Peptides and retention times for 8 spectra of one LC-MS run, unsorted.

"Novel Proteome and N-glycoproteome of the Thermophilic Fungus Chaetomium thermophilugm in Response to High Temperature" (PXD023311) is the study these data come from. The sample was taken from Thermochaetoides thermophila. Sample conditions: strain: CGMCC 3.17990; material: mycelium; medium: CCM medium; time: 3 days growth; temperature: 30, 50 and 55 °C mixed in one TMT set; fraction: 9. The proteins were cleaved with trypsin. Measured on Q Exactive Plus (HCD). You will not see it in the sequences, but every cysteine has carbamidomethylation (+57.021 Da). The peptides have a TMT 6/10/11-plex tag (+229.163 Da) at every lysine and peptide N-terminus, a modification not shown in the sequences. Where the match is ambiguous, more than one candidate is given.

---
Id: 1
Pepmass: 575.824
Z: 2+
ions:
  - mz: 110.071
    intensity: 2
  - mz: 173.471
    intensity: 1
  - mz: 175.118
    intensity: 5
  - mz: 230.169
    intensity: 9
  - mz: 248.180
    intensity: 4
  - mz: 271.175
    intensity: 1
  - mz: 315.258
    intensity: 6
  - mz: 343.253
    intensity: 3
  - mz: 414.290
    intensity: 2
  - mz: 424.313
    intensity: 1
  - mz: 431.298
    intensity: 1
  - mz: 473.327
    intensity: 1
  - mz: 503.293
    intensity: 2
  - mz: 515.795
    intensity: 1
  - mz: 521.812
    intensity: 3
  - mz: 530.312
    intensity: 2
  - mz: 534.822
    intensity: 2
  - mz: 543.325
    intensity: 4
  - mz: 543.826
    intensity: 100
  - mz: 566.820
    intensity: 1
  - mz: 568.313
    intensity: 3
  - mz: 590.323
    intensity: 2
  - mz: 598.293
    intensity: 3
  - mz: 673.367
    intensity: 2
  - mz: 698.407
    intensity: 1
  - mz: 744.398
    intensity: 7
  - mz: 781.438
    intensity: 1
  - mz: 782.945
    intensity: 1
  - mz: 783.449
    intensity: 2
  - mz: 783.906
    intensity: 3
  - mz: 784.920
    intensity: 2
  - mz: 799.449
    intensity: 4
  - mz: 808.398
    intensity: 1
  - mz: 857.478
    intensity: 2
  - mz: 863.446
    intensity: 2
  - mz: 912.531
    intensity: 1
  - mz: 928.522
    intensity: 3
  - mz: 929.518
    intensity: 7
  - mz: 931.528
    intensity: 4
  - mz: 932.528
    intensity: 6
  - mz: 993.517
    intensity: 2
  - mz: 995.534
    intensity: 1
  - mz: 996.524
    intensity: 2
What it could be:
- IAM[Oxidation]SGGTIR: confident, 99%
Annotation:
y1: 175.118
y5: 503.293
y6: 590.323
y8: 808.398
b1: 343.253
b2: 414.290
b7: 863.446
y2-17: 271.175
y8-64: 744.398
b7-64: 799.449
b8-64: 912.531
a1: 315.258
precursor-64^2: 543.826
precursor-18^2: 566.820
tag ion: 230.169
Elution time: 11.5 minutes

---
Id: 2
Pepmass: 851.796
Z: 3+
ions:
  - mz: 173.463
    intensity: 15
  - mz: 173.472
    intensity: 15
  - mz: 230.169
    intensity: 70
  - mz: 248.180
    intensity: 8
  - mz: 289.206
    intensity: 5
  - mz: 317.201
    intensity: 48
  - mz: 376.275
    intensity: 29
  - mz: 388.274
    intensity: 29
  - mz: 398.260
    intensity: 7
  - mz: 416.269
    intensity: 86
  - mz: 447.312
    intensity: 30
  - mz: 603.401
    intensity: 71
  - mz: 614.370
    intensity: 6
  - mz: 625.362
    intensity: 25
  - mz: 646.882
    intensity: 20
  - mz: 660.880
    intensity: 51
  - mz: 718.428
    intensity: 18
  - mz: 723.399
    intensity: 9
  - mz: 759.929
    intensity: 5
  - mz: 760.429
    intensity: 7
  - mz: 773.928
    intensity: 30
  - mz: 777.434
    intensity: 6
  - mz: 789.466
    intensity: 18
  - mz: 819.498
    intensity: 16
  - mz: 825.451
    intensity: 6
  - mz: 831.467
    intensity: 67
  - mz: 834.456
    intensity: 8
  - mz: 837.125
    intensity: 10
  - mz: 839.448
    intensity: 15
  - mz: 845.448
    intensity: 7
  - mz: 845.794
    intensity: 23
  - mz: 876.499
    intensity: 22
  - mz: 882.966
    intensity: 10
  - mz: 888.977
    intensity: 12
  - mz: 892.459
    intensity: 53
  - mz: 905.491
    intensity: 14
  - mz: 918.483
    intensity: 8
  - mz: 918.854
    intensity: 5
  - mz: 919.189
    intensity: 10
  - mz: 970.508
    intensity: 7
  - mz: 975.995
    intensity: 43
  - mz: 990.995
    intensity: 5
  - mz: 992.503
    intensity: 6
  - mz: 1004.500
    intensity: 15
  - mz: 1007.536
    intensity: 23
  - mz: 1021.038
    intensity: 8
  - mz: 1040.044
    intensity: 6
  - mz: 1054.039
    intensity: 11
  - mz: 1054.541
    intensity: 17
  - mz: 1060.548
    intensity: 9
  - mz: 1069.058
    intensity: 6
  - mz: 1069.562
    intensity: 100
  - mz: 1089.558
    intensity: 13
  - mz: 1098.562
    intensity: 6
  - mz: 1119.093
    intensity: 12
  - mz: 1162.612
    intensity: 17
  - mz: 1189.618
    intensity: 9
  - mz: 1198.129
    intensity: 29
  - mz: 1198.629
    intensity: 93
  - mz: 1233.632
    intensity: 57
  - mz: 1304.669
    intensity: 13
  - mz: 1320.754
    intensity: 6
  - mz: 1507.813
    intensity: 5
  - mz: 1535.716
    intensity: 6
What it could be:
- SVPTYDKAPEMSADGVAK: confident, 99%
Annotation:
y1: 376.275
y2: 447.312
y4: 603.401
y5: 718.428
y6: 789.466
y7: 876.499
y8: 1007.536
y10: 1233.632
y11: 1304.669
y12^2: 831.467
y13^2: 888.977
y14^2: 970.508
y15^2: 1021.038
y16^2: 1069.562
y17^2: 1119.093
b1: 317.201
b2: 416.269
b4: 614.370
b5: 777.434
b6: 892.459
b7^2: 625.362
b8: 1320.754
b8^2: 660.880
b10^2: 773.928
b11^2: 839.448
b12^2: 882.966
b13^2: 918.483
b14^2: 975.995
b15^2: 1004.500
b16^2: 1054.039
b17^2: 1089.558
y16-18^2: 1060.548
b2-18: 398.260
a1: 289.206
a2: 388.274
precursor-18^3: 845.794
int. PTYDK: 834.456
int. PTYDKA: 905.491
tag ion: 230.169
b16^2 iso1: 1054.541
Elution time: 18.7 minutes

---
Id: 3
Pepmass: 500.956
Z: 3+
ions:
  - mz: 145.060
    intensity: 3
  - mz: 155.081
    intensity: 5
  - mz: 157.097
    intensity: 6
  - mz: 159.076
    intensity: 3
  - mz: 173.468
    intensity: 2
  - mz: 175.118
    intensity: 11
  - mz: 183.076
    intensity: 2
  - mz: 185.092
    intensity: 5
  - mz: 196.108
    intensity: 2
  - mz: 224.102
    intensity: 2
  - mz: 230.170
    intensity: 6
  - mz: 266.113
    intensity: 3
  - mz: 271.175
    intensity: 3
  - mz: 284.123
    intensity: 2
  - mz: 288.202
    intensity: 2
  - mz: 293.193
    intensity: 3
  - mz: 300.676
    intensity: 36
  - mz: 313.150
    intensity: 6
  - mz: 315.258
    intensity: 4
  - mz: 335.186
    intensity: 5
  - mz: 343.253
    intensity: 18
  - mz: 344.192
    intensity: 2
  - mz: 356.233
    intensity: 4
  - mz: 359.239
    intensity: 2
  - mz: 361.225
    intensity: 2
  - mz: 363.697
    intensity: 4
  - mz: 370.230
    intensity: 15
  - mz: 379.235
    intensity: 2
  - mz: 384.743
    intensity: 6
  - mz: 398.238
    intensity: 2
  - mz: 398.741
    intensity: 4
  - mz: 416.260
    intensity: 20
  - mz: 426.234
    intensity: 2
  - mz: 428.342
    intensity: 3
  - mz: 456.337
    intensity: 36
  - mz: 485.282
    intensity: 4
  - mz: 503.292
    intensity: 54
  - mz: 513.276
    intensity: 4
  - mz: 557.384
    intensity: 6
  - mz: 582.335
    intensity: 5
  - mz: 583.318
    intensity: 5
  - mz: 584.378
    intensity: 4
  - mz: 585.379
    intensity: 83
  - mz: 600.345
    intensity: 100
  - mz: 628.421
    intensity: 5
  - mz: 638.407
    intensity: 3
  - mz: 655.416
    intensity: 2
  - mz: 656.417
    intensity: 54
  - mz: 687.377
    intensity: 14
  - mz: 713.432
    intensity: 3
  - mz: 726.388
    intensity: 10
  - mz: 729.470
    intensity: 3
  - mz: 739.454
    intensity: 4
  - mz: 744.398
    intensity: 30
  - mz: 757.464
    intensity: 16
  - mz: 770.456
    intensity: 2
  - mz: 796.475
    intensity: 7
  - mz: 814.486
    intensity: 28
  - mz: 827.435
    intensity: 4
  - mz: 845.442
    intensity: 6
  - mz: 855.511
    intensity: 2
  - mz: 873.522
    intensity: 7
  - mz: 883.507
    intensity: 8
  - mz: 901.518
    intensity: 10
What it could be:
- LIEATGSPSGAIR: confident, 99%
Annotation:
y1: 175.118
y2: 288.202
y3: 359.239
y4: 416.260
y5: 503.292
y6: 600.345
y6^2: 300.676
y7: 687.377
y7^2: 344.192
y8: 744.398
y9: 845.442
b1: 343.253
b2: 456.337
b3: 585.379
b4: 656.417
b5: 757.464
b6: 814.486
b7: 901.518
y2-17: 271.175
y5-18: 485.282
y6-18: 582.335
y6-17: 583.318
y7-18^2: 335.186
y8-18: 726.388
y8-18^2: 363.697
y9-18: 827.435
b4-18: 638.407
b5-18: 739.454
b6-18: 796.475
b7-18: 883.507
a1: 315.258
a2: 428.342
a3: 557.384
a4: 628.421
a5: 729.470
a7: 873.522
int. GS: 145.060
int. SP-28: 157.097
int. TG: 159.076
int. SP: 185.092
int. PSGA: 313.150
int. PSGAI: 426.234
tag ion: 230.170
Elution time: 18.7 minutes

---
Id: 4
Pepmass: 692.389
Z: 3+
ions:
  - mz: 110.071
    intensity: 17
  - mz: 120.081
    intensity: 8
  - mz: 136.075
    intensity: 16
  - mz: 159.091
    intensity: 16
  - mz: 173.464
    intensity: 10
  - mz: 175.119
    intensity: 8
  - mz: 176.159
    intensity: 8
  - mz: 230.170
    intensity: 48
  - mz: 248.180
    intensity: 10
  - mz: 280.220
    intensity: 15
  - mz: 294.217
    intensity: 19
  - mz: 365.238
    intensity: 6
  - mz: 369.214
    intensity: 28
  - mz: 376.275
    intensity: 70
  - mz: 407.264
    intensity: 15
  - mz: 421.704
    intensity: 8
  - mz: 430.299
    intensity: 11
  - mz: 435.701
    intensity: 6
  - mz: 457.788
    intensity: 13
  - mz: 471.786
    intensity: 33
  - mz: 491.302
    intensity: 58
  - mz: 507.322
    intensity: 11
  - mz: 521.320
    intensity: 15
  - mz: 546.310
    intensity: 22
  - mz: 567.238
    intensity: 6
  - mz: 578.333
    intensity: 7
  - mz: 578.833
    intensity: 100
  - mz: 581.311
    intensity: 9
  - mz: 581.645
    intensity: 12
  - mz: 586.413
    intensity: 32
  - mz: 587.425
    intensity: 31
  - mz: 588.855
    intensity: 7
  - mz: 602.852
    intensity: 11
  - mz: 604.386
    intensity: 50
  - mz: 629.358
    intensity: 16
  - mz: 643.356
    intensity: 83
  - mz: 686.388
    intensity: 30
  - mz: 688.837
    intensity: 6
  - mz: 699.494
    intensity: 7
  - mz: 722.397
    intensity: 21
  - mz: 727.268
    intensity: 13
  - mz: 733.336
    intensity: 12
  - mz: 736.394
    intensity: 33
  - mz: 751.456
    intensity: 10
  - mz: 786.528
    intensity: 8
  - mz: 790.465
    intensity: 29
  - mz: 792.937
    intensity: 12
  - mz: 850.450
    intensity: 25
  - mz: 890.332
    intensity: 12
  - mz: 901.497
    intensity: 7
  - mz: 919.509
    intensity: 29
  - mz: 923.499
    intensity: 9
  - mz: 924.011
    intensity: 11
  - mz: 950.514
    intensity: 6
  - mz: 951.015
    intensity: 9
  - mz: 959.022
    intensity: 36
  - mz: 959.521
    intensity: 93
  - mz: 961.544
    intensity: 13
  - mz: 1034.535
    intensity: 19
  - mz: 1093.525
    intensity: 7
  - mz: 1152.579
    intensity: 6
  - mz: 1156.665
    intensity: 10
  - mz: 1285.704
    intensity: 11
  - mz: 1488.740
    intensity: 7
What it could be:
- KPEEVDEWLDK: confident, 99%
Annotation:
y1: 376.275
y2: 491.302
y3: 604.386
y4: 790.465
y5: 919.509
y6: 1034.535
y10: 1488.740
b1: 587.425
b1^2: 294.217
b3^2: 407.264
b4^2: 471.786
b5^2: 521.320
b6: 1156.665
b6^2: 578.833
b7: 1285.704
b7^2: 643.356
b8^2: 736.394
b9^2: 792.937
b10^2: 850.450
y5-18: 901.497
precursor-18^3: 686.388
W immonium: 159.091
tag ion: 230.170
Elution time: 24.8 minutes

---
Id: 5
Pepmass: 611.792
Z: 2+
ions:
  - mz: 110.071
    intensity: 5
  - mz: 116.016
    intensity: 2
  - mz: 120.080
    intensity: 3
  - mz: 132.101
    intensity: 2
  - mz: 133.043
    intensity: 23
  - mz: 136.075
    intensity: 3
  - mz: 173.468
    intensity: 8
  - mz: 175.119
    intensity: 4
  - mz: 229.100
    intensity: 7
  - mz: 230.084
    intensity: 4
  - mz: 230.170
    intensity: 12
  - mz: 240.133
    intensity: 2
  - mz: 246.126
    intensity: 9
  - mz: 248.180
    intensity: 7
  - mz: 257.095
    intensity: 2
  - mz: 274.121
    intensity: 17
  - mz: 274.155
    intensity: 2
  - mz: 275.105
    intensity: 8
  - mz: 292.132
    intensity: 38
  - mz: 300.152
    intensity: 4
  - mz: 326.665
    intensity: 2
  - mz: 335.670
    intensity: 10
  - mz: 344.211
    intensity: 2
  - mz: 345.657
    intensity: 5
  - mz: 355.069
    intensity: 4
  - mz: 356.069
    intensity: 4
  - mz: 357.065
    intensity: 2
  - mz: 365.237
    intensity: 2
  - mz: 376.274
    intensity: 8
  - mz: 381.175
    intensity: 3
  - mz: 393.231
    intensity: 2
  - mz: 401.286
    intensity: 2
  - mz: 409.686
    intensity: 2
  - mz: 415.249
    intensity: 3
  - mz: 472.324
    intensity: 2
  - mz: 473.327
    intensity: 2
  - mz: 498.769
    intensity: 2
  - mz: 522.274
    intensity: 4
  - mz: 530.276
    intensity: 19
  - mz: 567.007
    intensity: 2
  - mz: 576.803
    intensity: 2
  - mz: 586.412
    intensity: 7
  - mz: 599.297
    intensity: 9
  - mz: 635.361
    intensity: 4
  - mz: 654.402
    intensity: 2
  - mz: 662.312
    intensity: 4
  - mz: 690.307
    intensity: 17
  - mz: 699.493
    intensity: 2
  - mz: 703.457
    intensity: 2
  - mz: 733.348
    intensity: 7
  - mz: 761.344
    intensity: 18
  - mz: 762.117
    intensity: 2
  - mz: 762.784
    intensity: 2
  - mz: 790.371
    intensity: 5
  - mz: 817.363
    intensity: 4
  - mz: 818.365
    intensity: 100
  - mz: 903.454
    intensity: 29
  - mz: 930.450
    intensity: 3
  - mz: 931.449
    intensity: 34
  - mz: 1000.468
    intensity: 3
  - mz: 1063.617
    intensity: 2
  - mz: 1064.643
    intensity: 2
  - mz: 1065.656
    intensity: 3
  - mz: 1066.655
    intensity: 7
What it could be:
- GGADCAGLCI: confident, 99%
Annotation:
y1: 132.101
y2: 292.132
b2: 344.211
b3: 415.249
b4: 530.276
b5: 690.307
b6: 761.344
b7: 818.365
b8: 931.449
y2-18: 274.121
a5: 662.312
a6: 733.348
a7: 790.371
a8: 903.454
C(cam) immonium: 133.043
tag ion: 230.170
Elution time: 23.6 minutes

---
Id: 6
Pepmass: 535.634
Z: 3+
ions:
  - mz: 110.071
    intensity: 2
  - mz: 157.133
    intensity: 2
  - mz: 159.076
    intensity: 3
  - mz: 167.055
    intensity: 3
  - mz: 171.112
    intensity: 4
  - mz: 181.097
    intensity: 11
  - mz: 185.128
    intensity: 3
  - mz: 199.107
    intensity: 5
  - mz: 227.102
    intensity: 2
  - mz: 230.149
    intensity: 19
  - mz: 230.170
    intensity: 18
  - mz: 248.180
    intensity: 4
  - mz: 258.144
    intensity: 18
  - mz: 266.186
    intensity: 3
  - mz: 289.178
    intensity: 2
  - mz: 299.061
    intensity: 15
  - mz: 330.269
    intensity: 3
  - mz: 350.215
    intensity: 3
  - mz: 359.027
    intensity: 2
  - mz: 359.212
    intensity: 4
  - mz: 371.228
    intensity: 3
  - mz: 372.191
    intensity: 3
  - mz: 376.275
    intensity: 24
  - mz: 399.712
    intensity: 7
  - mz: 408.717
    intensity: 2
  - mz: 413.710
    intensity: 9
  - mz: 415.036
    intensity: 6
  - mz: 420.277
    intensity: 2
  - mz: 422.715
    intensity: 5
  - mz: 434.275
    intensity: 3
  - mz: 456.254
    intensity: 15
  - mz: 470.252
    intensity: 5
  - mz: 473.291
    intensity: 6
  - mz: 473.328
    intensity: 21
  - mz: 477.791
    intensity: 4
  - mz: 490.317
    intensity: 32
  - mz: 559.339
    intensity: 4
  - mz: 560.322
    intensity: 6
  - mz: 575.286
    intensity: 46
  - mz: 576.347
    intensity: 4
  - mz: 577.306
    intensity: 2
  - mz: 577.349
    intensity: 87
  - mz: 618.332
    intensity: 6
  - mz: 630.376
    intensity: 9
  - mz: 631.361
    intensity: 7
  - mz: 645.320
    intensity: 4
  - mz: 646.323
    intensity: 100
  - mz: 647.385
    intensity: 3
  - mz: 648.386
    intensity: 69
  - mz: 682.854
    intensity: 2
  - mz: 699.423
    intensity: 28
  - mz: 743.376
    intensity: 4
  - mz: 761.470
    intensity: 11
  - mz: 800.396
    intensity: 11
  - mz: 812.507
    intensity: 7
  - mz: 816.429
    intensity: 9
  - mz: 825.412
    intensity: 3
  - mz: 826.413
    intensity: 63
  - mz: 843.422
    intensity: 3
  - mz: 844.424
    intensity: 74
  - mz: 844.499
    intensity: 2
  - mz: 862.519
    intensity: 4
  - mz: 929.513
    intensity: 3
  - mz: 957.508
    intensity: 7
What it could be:
- ETDAPTIASNK: confident, 99%
Annotation:
y1: 376.275
y2: 490.317
y3: 577.349
y3^2: 289.178
y4: 648.386
y5: 761.470
y6: 862.519
b1: 359.212
b3: 575.286
b4: 646.323
b5: 743.376
b6: 844.424
b7: 957.508
y2-17: 473.291
y3-18: 559.339
y3-17: 560.322
y4-18: 630.376
y4-17: 631.361
y6-18: 844.499
b6-18: 826.413
a4: 618.332
a6: 816.429
a7: 929.513
int. IA-28: 157.133
int. AS: 159.076
int. PT-28: 171.112
int. PT-18: 181.097
int. IA: 185.128
int. PT: 199.107
tag ion: 230.170
Elution time: 13.7 minutes

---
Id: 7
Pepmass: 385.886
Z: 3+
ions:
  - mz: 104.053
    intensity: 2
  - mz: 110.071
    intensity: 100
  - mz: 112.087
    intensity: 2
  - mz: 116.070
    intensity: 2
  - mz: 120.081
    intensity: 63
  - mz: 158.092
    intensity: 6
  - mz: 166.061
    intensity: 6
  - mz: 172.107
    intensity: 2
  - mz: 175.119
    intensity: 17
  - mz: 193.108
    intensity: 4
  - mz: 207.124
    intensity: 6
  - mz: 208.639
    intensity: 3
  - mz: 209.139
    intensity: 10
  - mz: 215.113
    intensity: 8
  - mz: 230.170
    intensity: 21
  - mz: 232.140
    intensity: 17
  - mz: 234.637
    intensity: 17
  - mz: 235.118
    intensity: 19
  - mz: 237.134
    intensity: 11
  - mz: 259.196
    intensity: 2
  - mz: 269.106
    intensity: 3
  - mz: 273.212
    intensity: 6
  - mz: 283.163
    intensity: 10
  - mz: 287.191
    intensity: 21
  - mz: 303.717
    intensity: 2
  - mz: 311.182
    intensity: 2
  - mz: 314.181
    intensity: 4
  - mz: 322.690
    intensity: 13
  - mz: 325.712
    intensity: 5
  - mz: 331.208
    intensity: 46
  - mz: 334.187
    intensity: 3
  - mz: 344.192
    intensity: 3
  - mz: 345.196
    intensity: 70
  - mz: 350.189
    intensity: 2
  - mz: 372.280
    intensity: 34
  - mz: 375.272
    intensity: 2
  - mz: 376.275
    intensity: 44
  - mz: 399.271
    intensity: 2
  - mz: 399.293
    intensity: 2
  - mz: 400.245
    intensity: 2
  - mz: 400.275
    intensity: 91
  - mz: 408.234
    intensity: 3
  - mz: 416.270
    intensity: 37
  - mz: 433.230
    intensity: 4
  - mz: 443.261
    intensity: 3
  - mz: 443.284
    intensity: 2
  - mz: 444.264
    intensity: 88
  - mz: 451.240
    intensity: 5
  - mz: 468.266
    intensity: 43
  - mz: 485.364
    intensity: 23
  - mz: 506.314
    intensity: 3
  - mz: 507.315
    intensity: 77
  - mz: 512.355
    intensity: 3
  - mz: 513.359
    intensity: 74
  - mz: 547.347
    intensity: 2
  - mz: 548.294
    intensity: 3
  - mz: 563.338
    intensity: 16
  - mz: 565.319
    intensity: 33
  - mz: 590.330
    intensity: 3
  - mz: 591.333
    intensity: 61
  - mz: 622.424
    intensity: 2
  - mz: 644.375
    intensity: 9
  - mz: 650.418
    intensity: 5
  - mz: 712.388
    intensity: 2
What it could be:
- DVFPHVGR: confident, 99%
Annotation:
y1: 175.119
y2: 232.140
y3: 331.208
y4: 468.266
y4^2: 234.637
y5: 565.319
y5^2: 283.163
y6: 712.388
b1: 345.196
b2: 444.264
b3: 591.333
y1-17: 158.092
y2-17: 215.113
y3-17: 314.181
y4-17: 451.240
y5-17: 548.294
a2: 416.270
a3: 563.338
int. PH-28: 207.124
int. HV-28: 209.139
int. PH: 235.118
int. HV: 237.134
int. PHV: 334.187
H immonium: 110.071
R-17 immonium: 112.087
F immonium: 120.081
tag ion: 230.170
Elution time: 16.0 minutes

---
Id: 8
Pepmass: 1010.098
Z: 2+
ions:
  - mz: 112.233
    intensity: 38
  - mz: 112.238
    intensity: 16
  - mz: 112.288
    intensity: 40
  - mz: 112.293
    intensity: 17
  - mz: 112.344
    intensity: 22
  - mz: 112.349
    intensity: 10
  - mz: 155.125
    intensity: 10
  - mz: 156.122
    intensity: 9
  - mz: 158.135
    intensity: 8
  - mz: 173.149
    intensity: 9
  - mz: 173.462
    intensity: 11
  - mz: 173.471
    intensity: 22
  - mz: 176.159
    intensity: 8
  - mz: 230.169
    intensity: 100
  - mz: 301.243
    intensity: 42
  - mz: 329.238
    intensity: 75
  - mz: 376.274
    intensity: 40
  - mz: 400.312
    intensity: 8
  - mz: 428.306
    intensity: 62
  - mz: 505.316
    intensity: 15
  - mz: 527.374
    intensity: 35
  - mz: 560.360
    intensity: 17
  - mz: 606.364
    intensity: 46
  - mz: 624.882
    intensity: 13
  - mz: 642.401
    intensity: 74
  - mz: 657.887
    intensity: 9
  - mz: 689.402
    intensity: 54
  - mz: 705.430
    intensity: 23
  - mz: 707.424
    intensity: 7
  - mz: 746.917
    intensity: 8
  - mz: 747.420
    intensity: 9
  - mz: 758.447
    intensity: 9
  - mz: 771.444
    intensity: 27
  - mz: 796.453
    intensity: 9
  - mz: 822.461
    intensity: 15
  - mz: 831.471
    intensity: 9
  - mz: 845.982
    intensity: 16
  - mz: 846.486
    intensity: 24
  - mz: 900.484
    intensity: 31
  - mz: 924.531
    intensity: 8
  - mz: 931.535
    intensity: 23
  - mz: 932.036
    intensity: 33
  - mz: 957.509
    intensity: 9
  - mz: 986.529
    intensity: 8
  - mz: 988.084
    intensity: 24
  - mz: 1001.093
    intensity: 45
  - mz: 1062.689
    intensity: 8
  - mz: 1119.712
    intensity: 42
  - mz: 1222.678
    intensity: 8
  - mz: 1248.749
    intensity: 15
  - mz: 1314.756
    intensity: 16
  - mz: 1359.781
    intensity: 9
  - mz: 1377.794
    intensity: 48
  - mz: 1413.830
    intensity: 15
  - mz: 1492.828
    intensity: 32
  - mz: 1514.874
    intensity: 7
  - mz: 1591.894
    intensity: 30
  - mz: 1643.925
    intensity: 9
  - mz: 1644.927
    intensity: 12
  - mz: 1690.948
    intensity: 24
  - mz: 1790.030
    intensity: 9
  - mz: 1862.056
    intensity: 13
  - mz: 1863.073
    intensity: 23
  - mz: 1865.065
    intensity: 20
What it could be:
- VVVDEEGKVTEK: confident, 99%
Annotation:
y1: 376.274
y2: 505.316
y3: 606.364
y4: 705.430
y5: 1062.689
y6: 1119.712
y6^2: 560.360
y7: 1248.749
y7^2: 624.882
y8: 1377.794
y8^2: 689.402
y9: 1492.828
y9^2: 746.917
y10: 1591.894
y10^2: 796.453
y11: 1690.948
y11^2: 845.982
b1: 329.238
b2: 428.306
b3: 527.374
b4: 642.401
b5: 771.444
b6: 900.484
b7: 957.509
b8: 1314.756
b8^2: 657.887
b9: 1413.830
b9^2: 707.424
b10: 1514.874
b11: 1643.925
b11^2: 822.461
y8-18: 1359.781
a1: 301.243
a2: 400.312
precursor-18^2: 1001.093
tag ion: 230.169
y9^2 iso1: 747.420
y11^2 iso1: 846.486
b11 iso1: 1644.927
Elution time: 17.0 minutes